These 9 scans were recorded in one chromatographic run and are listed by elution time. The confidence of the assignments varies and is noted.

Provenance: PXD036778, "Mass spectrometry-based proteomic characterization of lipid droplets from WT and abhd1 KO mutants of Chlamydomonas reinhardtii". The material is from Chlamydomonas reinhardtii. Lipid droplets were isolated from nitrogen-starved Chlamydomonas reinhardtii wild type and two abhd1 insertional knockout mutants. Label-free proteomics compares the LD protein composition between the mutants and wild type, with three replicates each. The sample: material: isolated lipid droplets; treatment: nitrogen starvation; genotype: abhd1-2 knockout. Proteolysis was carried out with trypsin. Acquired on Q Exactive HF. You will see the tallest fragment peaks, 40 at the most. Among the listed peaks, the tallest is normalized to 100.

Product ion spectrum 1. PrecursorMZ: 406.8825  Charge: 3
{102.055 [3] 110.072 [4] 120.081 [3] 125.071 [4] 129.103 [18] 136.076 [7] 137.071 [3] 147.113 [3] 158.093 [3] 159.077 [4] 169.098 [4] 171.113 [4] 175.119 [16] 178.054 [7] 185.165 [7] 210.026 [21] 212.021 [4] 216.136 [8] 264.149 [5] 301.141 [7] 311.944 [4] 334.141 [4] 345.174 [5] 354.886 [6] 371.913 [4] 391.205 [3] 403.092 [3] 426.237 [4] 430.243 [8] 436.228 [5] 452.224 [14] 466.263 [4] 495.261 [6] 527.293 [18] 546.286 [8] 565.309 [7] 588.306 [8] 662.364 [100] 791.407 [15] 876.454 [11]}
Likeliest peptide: TGALSKDLEER
Certainty: very likely, 90%
Alternatives: none
Modifications: none
Molecular formula: C50H87N15O20
Bond coverage: 5 of 10
Observed mass: 1217.626 Da
Stretches of unproven order: T1-G2, S5-D7, L8-E10
Annotated peaks: y1 (175.12), y4 (546.29), y7 (876.45), y8^2 (495.26), b2 (159.08), y1-NH3 (158.09), immonium E (102.06)

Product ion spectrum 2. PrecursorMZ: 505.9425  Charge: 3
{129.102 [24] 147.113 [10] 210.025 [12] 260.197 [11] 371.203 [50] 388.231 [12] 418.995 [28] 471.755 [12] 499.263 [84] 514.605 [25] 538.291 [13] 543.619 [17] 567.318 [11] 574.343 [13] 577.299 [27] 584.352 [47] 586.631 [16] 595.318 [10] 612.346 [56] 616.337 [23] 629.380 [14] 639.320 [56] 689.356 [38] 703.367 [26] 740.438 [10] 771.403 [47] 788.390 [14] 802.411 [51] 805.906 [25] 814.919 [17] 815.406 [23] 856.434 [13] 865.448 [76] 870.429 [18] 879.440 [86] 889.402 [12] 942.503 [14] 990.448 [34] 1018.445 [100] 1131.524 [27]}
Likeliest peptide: ANVTEAKIDNVSVR
Certainty: toss-up, 60%
Alternatives: none
Observed mass: 1514.806 Da
Annotated peaks: y6 (689.36), y11^2 (616.34), b9 (942.50), b9^2 (471.76)

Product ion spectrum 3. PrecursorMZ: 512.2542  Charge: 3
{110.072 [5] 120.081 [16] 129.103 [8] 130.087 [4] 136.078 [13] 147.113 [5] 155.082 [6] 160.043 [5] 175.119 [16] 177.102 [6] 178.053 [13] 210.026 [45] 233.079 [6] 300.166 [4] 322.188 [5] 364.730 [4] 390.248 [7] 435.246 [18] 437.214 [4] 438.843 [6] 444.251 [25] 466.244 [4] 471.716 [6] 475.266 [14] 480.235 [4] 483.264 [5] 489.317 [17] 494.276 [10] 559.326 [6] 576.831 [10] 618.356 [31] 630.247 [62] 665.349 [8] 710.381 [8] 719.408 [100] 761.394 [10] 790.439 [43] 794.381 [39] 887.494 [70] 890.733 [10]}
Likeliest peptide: QAGFEDPATEVSKR
Certainty: near certain, 99%
Alternatives: none
Modifications: none
Molecular formula: C65H103N19O24
Bond coverage: 7 of 13
Observed mass: 1533.741 Da
Stretches of unproven order: Q1-D6, S12-K13
Annotated peaks: y1 (175.12), y3 (390.25), y4 (489.32), y5 (618.36), y6 (719.41), y7 (790.44), y8 (887.49), y8^2 (444.25), y8-H2O^2 (435.25), b6-H2O (630.25), immonium F (120.08)

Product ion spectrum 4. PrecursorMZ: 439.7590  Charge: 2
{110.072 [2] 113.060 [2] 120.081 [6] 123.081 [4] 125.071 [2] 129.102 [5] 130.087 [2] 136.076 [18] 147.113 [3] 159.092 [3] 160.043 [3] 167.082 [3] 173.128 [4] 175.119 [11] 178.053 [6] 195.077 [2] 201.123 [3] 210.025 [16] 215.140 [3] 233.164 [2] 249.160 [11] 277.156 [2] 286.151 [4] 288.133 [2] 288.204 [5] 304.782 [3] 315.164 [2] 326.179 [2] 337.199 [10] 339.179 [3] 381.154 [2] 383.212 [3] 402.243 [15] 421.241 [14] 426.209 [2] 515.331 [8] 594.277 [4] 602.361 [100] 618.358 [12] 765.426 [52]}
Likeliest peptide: IYSLVAGR
Certainty: near certain, 98%
Alternatives: none
Modifications: none
Molecular formula: C40H67N11O11
Bond coverage: 5 of 7
Observed mass: 877.503 Da
Stretches of unproven order: V5-G7
Annotated peaks: y1 (175.12), y4 (402.24), y5 (515.33), y6 (602.36), y7 (765.43), y7^2 (383.21), b2 (277.16), y3-NH3 (286.15), a2 (249.16), internal SL-CO (173.13), internal SL (201.12), immonium Y (136.08)

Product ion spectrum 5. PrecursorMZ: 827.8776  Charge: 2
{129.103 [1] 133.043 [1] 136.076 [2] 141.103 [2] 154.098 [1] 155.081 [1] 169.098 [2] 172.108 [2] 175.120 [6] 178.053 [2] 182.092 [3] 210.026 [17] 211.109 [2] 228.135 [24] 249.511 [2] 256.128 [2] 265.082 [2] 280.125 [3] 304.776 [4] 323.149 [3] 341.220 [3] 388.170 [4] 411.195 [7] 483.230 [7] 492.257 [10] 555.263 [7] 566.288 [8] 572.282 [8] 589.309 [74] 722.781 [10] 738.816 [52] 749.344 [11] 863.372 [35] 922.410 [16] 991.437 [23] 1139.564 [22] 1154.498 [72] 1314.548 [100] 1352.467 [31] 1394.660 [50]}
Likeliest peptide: LNIC[Carbamidomethyl]YQNC[Carbamidomethyl]PPGYR
Certainty: near certain, 99%
Alternatives: none
Modifications: carbamidomethylation on C4 and carbamidomethylation on C8
Molecular formula: C71H107N21O21S2
Bond coverage: 9 of 12
Observed mass: 1653.741 Da
Stretches of unproven order: L1-N2, P10-Y12
Annotated peaks: y1 (175.12), y4 (492.26), y5 (589.31), y6 (749.34), y7 (863.37), y8 (991.44), y9 (1154.50), y10 (1314.55), b2 (228.14), b3 (341.22), y5-NH3 (572.28), b2-NH3 (211.11), b4-H2O (483.23), internal PG (155.08), immonium C(cam) (133.04), immonium Y (136.08)

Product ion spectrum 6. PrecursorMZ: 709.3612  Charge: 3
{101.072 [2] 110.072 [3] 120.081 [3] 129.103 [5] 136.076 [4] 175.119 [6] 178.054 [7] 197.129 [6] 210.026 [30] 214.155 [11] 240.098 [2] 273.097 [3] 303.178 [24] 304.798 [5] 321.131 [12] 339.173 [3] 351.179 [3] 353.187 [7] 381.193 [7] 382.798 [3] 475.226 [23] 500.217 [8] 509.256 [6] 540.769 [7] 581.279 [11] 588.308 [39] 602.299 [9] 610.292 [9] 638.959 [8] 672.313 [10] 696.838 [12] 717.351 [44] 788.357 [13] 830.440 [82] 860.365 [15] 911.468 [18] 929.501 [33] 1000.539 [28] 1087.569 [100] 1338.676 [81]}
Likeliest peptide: QLGAM[Oxidation]ATVGGHSAVLELGDAGR
Certainty: very likely, 90%
Alternatives: none
Modifications: oxidation on M5
Molecular formula: C88H148N28O31S
Bond coverage: 10 of 21
Observed mass: 2125.062 Da
Stretches of unproven order: Q1-V8, G9-H11, G18-D19, A20-G21
Annotated peaks: y1 (175.12), y3 (303.18), y5 (475.23), y6 (588.31), y7 (717.35), y8 (830.44), y9 (929.50), y10 (1000.54), y11 (1087.57), y14 (1338.68), b4-NH3 (353.19), b5-NH3 (500.22), b7-NH3 (672.31), b15-NH3^2 (696.84), a1 (101.07), a2 (214.16), internal VGGH (351.18), immonium H (110.07)

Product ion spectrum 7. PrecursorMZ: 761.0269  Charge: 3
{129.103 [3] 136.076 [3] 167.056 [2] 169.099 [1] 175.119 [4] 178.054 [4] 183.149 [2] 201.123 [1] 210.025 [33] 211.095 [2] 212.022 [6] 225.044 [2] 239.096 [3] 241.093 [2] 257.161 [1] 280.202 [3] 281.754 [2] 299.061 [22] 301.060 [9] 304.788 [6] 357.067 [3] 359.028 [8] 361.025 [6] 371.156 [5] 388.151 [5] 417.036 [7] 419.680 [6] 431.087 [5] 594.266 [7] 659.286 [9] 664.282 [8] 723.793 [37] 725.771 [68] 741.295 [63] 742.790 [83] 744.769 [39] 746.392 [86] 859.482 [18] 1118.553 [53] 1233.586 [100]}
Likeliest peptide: SPGGHASM[Oxidation]PPIDGSDIGTQVWR
Certainty: very likely, 90%
Alternatives: none
Modifications: oxidation on M8
Molecular formula: C97H149N29O33S
Bond coverage: 8 of 21
Observed mass: 2280.059 Da
Stretches of unproven order: S1-S7, P10-I11, G13-D15, G17-W21
Annotated peaks: y1 (175.12), y6 (746.39), y7 (859.48), y10 (1118.55), y11 (1233.59), b7 (594.27), b8 (741.30), b8^2 (371.16), b9^2 (419.68)

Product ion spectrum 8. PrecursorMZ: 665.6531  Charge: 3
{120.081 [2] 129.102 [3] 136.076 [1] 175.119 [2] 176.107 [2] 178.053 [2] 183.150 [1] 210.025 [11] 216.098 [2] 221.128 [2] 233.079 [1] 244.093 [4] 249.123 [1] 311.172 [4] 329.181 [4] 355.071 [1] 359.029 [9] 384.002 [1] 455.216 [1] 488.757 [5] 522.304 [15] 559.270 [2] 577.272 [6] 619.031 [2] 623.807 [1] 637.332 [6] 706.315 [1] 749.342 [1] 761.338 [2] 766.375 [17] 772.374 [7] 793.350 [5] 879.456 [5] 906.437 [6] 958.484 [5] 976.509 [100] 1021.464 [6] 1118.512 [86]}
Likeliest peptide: FTSQVDAKPDLSEWTDR
Certainty: near certain, 99%
Alternatives: none
Modifications: none
Molecular formula: C87H131N23O31
Bond coverage: 10 of 16
Observed mass: 1993.937 Da
Stretches of unproven order: F1-T2, S3-Q4, V5-A7, W14-D16
Annotated peaks: y1 (175.12), y4 (577.27), y5 (706.32), y6 (793.35), y7 (906.44), y8 (1021.46), y9 (1118.51), y10^2 (623.81), y13^2 (766.38), b2 (249.12), b7 (749.34), y4-H2O (559.27), a2 (221.13), internal SQ (216.10), immonium F (120.08)

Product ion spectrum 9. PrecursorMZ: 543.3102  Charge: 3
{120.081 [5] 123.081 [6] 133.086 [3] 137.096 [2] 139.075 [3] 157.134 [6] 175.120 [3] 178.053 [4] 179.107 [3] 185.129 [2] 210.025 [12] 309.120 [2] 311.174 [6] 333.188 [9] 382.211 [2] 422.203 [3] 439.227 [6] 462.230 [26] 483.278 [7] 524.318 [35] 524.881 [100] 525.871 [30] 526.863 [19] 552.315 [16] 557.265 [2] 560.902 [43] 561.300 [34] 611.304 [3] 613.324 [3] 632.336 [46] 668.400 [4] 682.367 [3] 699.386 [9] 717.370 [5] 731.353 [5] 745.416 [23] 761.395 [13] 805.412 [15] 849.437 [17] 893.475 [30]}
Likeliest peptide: AIPVNAGIFLAVEGTR
Certainty: very likely, 90%
Alternatives: none
Modifications: none
Molecular formula: C74H122N20O21
Bond coverage: 7 of 15
Observed mass: 1626.909 Da
Stretches of unproven order: A1-I2, P3-F9, G14-T15
Annotated peaks: y1 (175.12), y3 (333.19), y4 (462.23), y5 (561.30), y6 (632.34), y7 (745.42), b2 (185.13), a2 (157.13), internal PVNA (382.21), internal PVNAG (439.23), internal PVNAGI (552.32), immonium F (120.08)